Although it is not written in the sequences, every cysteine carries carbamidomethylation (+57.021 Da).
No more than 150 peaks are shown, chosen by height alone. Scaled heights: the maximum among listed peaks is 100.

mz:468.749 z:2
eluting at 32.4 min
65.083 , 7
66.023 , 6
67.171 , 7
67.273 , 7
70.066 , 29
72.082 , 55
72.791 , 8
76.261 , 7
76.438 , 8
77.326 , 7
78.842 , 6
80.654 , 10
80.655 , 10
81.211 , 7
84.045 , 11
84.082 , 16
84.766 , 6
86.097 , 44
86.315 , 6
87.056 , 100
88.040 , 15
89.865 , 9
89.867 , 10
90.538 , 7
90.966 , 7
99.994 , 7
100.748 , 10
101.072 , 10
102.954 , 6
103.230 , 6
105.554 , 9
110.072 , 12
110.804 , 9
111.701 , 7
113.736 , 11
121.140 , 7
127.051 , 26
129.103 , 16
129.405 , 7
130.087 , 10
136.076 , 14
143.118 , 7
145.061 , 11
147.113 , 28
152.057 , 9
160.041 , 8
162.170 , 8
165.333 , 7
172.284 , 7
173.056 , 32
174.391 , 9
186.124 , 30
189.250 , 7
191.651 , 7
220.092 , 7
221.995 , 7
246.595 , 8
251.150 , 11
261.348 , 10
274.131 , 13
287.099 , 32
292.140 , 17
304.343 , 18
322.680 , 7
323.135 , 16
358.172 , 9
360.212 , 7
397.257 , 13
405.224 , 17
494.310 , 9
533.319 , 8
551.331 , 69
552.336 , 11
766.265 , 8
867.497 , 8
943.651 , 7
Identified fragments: 70.066 is Imm-P | 72.082 is Imm-V | 84.082 is Imm-K-NH3 | 86.097 is Imm-L/I | 87.056 is Imm-N | 88.040 is Imm-D | 110.072 is Imm-H | 129.103 is y1-H2O | 130.087 is y1-NH3 | 145.061 is a2 | 147.113 is y1 | 173.056 is b2 | 287.099 is b3 | 292.140 is internal GPH | 397.257 is y3 | 405.224 is internal GPHL | 494.310 is y4 | 551.331 is y5 | 552.336 is y5 iso1
Best candidate: GDNVGPHLK - 0.99
Mods: none
Intensity explained: 51%
Bonds covered: 6 of 8
Observed mass: 935.483 Da
Order not shown by the fragments: G1-D2, H7-L8

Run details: The proteins were cleaved with trypsin. Spectra were acquired on Q Exactive.